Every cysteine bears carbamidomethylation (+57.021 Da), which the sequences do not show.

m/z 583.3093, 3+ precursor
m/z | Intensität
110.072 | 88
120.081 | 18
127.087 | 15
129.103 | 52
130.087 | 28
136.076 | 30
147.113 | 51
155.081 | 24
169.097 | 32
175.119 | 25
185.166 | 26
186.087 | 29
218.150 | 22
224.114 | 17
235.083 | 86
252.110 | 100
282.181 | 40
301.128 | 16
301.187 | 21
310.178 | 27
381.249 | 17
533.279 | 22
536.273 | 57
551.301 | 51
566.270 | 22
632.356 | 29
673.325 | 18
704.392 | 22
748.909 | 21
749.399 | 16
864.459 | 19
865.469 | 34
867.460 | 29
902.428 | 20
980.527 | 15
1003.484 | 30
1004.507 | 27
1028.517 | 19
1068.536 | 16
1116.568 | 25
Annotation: y1 +K = 147.113, y2 +Y = 310.178, y4 +PE = 536.273, y5 +H = 673.325, y7 +TQ = 902.428, y8 +T = 1003.484, y9 +L = 1116.568, y13^2 = 748.909, b2 +NH = 252.110, b5 +PAL = 533.279, b6 +V = 632.356, y1-H2O = 129.103, y1-NH3 = 130.087, b2-NH3 = 235.083, a2 = 224.114, internal PA = 169.097, internal PAL = 282.181, internal PALV = 381.249, imm H = 110.072, imm Y = 136.076
Best candidate: NHPALVLTTQHPEYK (prob. 0.99)
Calculated monoisotopic mass: 1746.9053 Da
Error: +0.4 ppm
Bond coverage: 9 of 14
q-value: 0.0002
Protein match: B-TFIID TATA-box binding protein associated factor 1 (BTAF1, A0A1D5P1T4)
Taxon: Gallus gallus
Observed mass: 1746.906 Da

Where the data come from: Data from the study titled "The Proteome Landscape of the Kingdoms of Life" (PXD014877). Experimental condition: organism: Gallus gallus; fraction: high-pH fraction 7. enzyme=trypsin. Acquisition: HCD on Q Exactive.